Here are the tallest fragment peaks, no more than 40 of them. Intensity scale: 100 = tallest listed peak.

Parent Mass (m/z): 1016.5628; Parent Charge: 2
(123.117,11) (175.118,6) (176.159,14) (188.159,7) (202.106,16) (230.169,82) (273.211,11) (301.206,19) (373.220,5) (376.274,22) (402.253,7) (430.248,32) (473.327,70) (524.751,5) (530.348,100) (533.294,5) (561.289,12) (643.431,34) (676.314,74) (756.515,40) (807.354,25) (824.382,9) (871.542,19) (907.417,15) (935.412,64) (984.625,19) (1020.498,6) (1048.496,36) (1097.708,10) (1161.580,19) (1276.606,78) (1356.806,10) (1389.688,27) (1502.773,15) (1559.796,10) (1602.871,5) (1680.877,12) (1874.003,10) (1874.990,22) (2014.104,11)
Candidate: [TMT6plex]-AEMDMQILDLLGPK[TMT6plex], probability 99%
Modified residues: a TMT 6/10/11-plex tag on the N-terminus and a TMT 6/10/11-plex tag on K14; Chemical formula: C84[13C]8H156N18[15N]2O26S2; Calculated monoisotopic mass: 2031.1150 Da; Error: -2.0 ppm; Protein match: Probable glutamine--tRNA ligase (NEMVEDRAFT_v1g167786, A7S8N2); Protein positions: 165-178; Species: Nematostella vectensis; Observed mass: 2031.111 Da; Order taken from the database: none
Peak identities: y(1) = 376.274; y(2) = 473.327; y(3) = 530.348; y(4) = 643.431; y(5) = 756.515; y(6) = 871.542; y(7) = 984.625; y(8) = 1097.708; y(10) = 1356.806; y(12) = 1602.871; b(1) = 301.206; b(2) = 430.248; b(3) = 561.289; b(4) = 676.314; b(5) = 807.354; b(6) = 935.412; b(7) = 1048.496; b(8) = 1161.580; b(9) = 1276.606; b(10) = 1389.688; b(11) = 1502.773; b(12) = 1559.796; a(1) = 273.211; a(2) = 402.253; a(3) = 533.294; a(6) = 907.417; a(7) = 1020.498; whole tag = 230.169

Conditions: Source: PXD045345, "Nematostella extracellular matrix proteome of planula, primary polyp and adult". The specimen is from Nematostella vectensis. Conditions of this sample: material: decellularized mesoglea (extracellular matrix). Proteins were proteolysed with trypsin. Data acquired on Q Exactive.